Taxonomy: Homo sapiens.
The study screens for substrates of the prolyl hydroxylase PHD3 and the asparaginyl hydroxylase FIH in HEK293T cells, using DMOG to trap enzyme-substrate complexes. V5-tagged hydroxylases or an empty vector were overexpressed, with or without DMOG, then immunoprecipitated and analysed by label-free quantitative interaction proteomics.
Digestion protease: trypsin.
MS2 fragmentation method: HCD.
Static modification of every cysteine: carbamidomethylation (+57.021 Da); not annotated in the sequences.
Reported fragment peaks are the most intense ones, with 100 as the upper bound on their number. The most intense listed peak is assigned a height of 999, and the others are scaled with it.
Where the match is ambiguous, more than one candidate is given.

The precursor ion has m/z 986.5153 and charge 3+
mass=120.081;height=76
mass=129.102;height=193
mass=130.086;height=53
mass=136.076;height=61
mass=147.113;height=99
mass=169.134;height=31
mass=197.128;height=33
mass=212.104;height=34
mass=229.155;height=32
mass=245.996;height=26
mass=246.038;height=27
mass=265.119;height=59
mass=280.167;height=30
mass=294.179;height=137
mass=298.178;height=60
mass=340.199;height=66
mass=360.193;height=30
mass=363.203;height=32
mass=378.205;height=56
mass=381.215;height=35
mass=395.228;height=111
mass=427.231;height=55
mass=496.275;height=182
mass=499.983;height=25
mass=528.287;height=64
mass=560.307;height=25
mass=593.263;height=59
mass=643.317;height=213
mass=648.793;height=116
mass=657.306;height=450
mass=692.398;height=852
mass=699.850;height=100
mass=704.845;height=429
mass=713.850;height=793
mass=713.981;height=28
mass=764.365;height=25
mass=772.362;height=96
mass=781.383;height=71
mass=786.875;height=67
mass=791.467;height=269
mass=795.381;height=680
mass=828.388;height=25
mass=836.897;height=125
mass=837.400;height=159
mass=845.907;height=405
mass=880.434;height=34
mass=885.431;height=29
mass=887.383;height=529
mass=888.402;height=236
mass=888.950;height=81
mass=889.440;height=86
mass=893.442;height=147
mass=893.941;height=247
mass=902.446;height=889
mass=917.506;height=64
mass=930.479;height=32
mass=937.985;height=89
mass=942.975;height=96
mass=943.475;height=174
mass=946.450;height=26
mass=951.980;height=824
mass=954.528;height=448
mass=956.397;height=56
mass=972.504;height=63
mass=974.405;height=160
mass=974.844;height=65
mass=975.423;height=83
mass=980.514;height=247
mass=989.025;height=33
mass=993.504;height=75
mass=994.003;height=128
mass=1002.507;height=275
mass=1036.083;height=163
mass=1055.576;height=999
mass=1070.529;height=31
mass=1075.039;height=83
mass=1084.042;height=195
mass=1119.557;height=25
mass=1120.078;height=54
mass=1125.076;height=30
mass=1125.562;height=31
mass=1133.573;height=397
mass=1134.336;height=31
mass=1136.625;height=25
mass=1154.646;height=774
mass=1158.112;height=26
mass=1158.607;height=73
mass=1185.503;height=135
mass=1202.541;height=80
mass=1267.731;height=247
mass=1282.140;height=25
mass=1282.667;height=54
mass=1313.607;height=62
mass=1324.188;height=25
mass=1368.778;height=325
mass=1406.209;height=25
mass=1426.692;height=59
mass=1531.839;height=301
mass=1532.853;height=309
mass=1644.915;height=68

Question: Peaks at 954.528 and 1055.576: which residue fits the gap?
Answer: The two peaks differ by 101.048; this matches threonine (T), residue mass 101.048.

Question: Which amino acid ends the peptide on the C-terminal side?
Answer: Lysine, written K.

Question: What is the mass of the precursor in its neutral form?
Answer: Neutral mass = 3 × (m/z − 1.00728) = 2956.524 Da.

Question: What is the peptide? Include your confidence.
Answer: KRNEDEDSPNKLYTLVTYVPVTTFK
How sure: 99%

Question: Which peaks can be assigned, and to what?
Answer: {"y_9": 1055.576, "b_15++": 902.446, "y_6": 692.398, "b_16++": 951.980, "b_12++": 713.850, "y_10": 1154.646, "b_13++": 795.381, "b_7": 887.383, "b_11++": 657.306, "y_8": 954.528, "b_12-H2O++": 704.845, "b_14++": 845.907, "b_19++": 1133.573, "y_12": 1368.778, "y_13 13C": 1532.853, "y_13": 1531.839, "b_17++": 1002.507, "y_7": 791.467, "parent-H2O+++": 980.514, "b_15-NH3++": 893.941, "y_11": 1267.731, "b_5": 643.317, "b_18++": 1084.042, "y_1-H2O": 129.102, "y_4": 496.275, "b_16-NH3++": 943.475, "y_18++": 1036.083, "b_14-NH3++": 837.400, "b_15-H2O++": 893.442, "y_2": 294.179, "b_10": 1185.503, "b_17-NH3++": 994.003, "b_14-H2O++": 836.897, "b_11-NH3++": 648.793, "y_3": 395.228, "y_1": 147.113, "b_6": 772.362, "b_16-H2O++": 942.975, "b_18-H2O++": 1075.039, "immonium F": 120.081, "b_17-H2O++": 993.504, "y_14": 1644.915, "b_13-NH3++": 786.875, "int(PNK)": 340.199, "b_4": 528.287, "b_11": 1313.607, "immonium Y": 136.076, "y_5++": 298.178, "b_10++": 593.263, "int(YT)": 265.119, "b_12": 1426.692, "y_3-NH3": 378.205, "b_8-H2O": 956.397, "int(SPNK)": 427.231, "y_1-NH3": 130.086, "int(PN)": 212.104, "int(VP)": 197.128, "int(VP-CO)": 169.134, "int(YVP)": 360.193, "y_20++": 1158.112, "y_10-H2O": 1136.625, "b_24++": 1406.209}

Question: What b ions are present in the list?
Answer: b4, b5, b6, b7, b10, b11, b12, b13, b14, b15, b16, b17, b18, b19 and b24.

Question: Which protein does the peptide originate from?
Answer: Large ribosomal subunit protein eL31 (RPL31, P62899), residues 91 to 115.

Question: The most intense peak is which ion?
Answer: You are looking at y_9 at m/z 1055.576, which corresponds to the last 9 residues (TYVPVTTFK), charge 1+.

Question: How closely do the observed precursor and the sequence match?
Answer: Using the theoretical m/z of 986.5133, one obtains an error of +2.0 ppm.